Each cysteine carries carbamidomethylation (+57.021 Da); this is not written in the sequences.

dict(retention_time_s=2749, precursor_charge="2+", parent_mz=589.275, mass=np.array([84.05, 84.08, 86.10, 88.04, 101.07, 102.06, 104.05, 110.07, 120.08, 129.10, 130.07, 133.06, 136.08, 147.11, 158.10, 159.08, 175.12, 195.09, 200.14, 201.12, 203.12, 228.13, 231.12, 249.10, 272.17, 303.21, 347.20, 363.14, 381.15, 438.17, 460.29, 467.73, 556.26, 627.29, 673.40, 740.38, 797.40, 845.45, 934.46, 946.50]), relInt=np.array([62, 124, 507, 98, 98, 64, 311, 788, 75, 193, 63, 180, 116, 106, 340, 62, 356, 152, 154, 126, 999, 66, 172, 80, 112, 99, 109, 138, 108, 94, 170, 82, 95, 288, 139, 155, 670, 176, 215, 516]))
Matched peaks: 175.12 [y1], 556.26 [y4], 627.29 [y5], 740.38 [y6], 797.40 [y7], 934.46 [y8], 467.73 [y8++], 381.15 [b3], 438.17 [b4], 363.14 [b3-H2O], 88.04 [a1], 159.08 [internal-AS], 195.09 [internal-HG], 84.05 [imm. Q-NH3], 86.10 [imm. L/I], 101.07 [imm. Q], 104.05 [imm. M], 110.07 [imm. H], 136.08 [imm. Y]
What it could be:
* DQHGIASYMR	secure
PTMs: none
Chemical formula: C49H76N16O16S
Monoisotopic mass: 1176.5346 Da
Matched intensity: 52%
Bond coverage: 6 of 9
Residues whose order the peaks leave open: D1-Q2, S7-M9
Probable co-eluting peptide: MVTGDNVITAR, charge 2, m/z 588.81; its peaks: 231.12 [b2], 347.20 [y3], 460.29 [y4], 673.40 [y6], 845.45 [y8], 946.50 [y9]

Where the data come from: Enzyme: trypsin. Instrument = Q Exactive.